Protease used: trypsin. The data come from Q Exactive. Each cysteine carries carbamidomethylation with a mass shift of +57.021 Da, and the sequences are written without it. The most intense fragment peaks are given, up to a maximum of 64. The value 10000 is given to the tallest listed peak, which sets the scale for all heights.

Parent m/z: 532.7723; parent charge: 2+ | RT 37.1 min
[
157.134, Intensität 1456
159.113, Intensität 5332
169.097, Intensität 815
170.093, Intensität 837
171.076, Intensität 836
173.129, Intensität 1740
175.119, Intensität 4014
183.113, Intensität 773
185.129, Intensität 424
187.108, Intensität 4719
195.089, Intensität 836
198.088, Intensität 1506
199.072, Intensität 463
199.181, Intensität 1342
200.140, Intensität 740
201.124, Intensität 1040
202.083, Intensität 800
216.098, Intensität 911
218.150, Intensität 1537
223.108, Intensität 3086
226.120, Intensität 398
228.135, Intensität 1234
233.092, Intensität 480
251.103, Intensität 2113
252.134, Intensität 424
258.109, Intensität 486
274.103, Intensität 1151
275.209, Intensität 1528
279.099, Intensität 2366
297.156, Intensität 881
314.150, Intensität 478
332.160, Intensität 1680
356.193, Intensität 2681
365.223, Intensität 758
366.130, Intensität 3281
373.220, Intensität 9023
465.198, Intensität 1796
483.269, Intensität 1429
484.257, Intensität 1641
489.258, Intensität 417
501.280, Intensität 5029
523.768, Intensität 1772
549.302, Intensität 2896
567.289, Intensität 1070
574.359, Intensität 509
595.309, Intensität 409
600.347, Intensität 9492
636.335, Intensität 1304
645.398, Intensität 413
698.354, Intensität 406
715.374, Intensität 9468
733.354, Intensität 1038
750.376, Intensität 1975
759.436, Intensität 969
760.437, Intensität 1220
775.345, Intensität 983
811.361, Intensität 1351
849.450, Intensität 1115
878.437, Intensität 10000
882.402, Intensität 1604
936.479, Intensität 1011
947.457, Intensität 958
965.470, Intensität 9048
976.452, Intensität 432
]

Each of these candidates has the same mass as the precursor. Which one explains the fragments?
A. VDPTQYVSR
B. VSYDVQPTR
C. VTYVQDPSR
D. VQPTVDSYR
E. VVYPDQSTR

Pick B, VSYDVQPTR. b and y ions matched in the spectrum: 2 for A, 9 for B, 3 for C, 3 for D and 2 for E.

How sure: 0.99
Labelled peaks: a2 at 159.113 | b2-H2O at 169.097 | y1 at 175.119 | b2 at 187.108 | internal VQ-CO at 200.140 | internal SY-CO at 223.108 | internal QP at 226.120 | internal VQ at 228.135 | internal SY-H2O at 233.092 | internal SY at 251.103 | internal YD at 279.099 | b3-H2O at 332.160 | y3-NH3 at 356.193 | internal SYD at 366.130 | y3 at 373.220 | b4 at 465.198 | y4-H2O at 483.269 | y4-NH3 at 484.257 | y4 at 501.280 | prec-H2O^2 at 523.768 | y5 at 600.347 | y6-NH3 at 698.354 | y6 at 715.374 | y7 at 878.437 | y8-H2O at 947.457 | y8 at 965.470